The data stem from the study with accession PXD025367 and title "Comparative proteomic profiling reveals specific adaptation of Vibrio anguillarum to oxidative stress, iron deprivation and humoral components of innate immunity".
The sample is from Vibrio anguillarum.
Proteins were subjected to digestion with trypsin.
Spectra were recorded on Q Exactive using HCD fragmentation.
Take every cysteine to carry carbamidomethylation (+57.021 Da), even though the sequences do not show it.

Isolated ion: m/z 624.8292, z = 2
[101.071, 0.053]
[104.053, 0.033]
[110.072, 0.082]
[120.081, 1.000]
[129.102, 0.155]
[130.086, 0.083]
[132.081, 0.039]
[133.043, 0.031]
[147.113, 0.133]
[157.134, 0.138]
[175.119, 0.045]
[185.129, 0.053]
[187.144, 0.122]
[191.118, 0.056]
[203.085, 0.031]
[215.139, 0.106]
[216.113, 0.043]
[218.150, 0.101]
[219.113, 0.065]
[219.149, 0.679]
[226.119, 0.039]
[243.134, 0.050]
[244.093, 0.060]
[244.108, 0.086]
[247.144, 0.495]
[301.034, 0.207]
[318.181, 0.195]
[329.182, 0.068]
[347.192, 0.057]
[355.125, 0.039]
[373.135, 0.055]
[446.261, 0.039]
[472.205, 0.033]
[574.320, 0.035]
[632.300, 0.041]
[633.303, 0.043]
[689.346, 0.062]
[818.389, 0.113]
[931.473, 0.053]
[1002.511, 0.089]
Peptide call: VFAIEDQVEAK (0.99)
PTMs: none; Formula: C56H89N13O19; Cleavages seen: 9 of 10; Observed mass: 1247.644 Da; Residues the ladder does not order: V1-F2
Identified fragments:
imm F 120.081
a2 219.149
b2 247.144
b3 318.181
y1-H2O 129.102
AI-CO internal 157.134
y1 147.113
y7 818.389
IE-CO internal 215.139
y2 218.150
y9 1002.511
y1-NH3 130.086
y3-H2O 329.182
FA internal 219.113
y6 689.346
DQ internal 244.093
y3 347.192
FA-CO internal 191.118
EDQ internal 373.135
y8 931.473
imm Q 101.071
AI internal 185.129
IE internal 243.134
y4 446.261
EDQ-H2O internal 355.125
y5 574.320
EDQV internal 472.205